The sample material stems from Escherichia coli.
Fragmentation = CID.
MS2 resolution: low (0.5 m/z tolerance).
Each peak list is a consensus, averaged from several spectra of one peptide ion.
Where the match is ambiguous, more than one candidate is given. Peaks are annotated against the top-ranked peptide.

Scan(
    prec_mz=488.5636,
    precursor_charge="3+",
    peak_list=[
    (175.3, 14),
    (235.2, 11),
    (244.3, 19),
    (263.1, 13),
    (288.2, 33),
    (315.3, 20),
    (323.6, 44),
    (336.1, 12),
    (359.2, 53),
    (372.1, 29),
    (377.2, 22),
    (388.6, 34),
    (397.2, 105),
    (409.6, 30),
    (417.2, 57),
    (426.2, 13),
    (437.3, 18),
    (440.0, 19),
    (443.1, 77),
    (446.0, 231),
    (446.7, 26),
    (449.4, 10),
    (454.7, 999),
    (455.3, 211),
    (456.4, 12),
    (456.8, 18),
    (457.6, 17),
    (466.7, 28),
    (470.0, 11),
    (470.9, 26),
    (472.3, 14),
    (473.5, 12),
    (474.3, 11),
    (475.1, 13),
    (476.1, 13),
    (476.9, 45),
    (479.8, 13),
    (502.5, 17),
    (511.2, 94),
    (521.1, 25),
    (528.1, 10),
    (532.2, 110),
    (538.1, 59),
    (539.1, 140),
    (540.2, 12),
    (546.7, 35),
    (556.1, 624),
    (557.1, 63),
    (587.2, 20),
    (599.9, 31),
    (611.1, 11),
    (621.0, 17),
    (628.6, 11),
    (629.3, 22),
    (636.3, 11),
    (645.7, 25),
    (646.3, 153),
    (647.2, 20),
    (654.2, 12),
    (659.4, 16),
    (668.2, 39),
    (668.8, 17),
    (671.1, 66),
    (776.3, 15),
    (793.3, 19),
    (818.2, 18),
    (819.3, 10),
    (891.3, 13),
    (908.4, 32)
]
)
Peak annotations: 288.2 -> y2, 417.2 -> y3, 532.2 -> y4, 646.3 -> y5, 323.6 -> y5^2, 397.2 -> y6^2, 908.4 -> y7, 454.7 -> y7^2, 511.2 -> y8^2, 546.7 -> y9^2, 668.2 -> y11^2, 372.1 -> b4, 443.1 -> b5, 556.1 -> b6, 409.6 -> b8^2, 466.7 -> b9^2, 629.3 -> y5-NH3, 539.1 -> b6-NH3, 446.0 -> y7-H2O^2 or y7-NH3^2, 540.2 -> b6-NH3 13C, 557.1 -> b6 13C, 647.2 -> y5 13C
Match: GANEAIDFNDELR
Conf.: 99%
Mods: none | Formula: C61H94N18O24 | Calculated monoisotopic mass: 1462.6688 Da | Cleavages seen: 9 of 12 | From protein: Lysine--tRNA ligase, heat inducible (lysU, P0A8N5)